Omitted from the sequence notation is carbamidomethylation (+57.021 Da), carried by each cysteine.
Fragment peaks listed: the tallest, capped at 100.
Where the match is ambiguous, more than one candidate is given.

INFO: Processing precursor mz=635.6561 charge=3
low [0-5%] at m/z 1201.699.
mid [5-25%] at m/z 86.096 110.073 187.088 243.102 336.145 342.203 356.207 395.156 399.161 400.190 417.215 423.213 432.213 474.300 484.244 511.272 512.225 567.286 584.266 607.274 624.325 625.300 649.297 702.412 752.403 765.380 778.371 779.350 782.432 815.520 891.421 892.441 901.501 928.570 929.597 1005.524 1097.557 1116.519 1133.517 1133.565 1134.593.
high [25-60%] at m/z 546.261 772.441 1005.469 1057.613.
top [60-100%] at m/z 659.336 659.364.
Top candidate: [Gln->pyro-Glu]-QTWIHEINQILENQR (firm, 99%)
PTMs: cyclisation to pyroglutamate on the N-terminus; Elemental formula: C84H129N25O26; Monoisotopic mass: 1903.9541 Da; Bonds covered: 8 of 14; Protein match: Triple functional domain protein (TRIO, O75962); Position in protein: 2260-2274; Neutral mass: 1903.946 Da
Peak annotations:
* 86.10 = immonium L/I
* 110.07 = immonium H
* 399.16 = b3
* 400.19 = y3-NH3
* 417.22 = y3
* 546.26 = y4
* 649.30 = b5
* 659.34 = y5
* 891.42 = b7
* 1005.47 = b8
* 1116.52 = b9-NH3
* 1133.52 = b9

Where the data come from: The biological source of the sample is Homo sapiens. Proteins were subjected to digestion with trypsin. Which instrument? TripleTOF 5600.